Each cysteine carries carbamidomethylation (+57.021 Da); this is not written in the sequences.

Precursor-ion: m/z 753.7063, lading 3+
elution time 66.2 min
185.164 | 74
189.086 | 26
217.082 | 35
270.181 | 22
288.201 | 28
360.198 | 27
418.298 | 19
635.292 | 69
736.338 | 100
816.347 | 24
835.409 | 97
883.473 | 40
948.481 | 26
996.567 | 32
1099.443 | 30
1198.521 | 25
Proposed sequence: SEAEDRQPGEVLIVTGMSGAGR [strong]
PTMs: none
Theoretical neutral mass: 2258.0961 Da
Order not shown by the fragments: S1-E2, A3-Q7, P8-V11, G16-S18, G19-R22
Labelled peaks: a2+ 189.09 | b2+ 217.08 | y4+ 360.20 | y7+ 635.29 | y8+ 736.34 | b7+ 816.35 | y9+ 835.41 | y10+ 948.48 | b11+ 1198.52

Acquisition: The biological material was derived from Microbacterium sp. LEw-1055. Conditions of this sample: strain: Viu22. Enzyme used for proteolysis: trypsin. The instrument was Q Exactive HF.